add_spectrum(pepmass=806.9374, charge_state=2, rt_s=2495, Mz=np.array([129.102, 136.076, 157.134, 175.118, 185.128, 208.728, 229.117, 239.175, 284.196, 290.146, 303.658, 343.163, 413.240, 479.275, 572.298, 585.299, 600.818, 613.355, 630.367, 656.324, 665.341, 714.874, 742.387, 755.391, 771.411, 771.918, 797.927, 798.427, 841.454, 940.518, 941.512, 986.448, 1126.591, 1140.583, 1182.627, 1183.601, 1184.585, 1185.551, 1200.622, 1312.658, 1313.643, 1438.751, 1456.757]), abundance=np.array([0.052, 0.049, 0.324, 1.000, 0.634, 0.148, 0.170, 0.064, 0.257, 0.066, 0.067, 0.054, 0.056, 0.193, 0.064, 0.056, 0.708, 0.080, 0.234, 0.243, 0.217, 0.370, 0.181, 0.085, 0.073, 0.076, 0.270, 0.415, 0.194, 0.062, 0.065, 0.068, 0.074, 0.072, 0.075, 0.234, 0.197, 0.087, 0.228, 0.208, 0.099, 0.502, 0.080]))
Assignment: ALVEGGEVVEALRDR (prob. 99%)
Mods: none; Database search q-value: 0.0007; Neutral mass: 1611.860 Da; Order not fixed by the main ion series: G5-E7, V9-E10, A11-R13
Peak annotations: 157.134 a2; 175.118 y1; 185.128 b2; 229.117 int. VE; 284.196 b3; 290.146 y2; 343.163 int. VEGG; 413.240 b4; 479.275 y8^2; 600.818 y11^2; 630.367 y5; 656.324 b7; 665.341 y12^2; 714.874 y13^2; 742.387 y6-NH3; 755.391 b8; 771.411 y14^2; 771.918 y14^2 13C; 797.927 parent-H2O^2; 798.427 parent-NH3^2; 841.454 y7-NH3; 940.518 y8-NH3; 1126.591 y10-NH3; 1182.627 y11-H2O; 1183.601 y11-NH3; 1200.622 y11; 1438.751 b14

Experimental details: Sample source (organism): Burkholderia sp. H5.7(2011). Conditions of this sample: strain: SRS-46; genome: SAMN08567954; material: cells; treatment: untreated (no uranium); dose: 0 µM uranium; time: 1 day; medium: 4 M medium with 0.04% yeast extract. For digestion, trypsin was used. These spectra were measured on Q Exactive.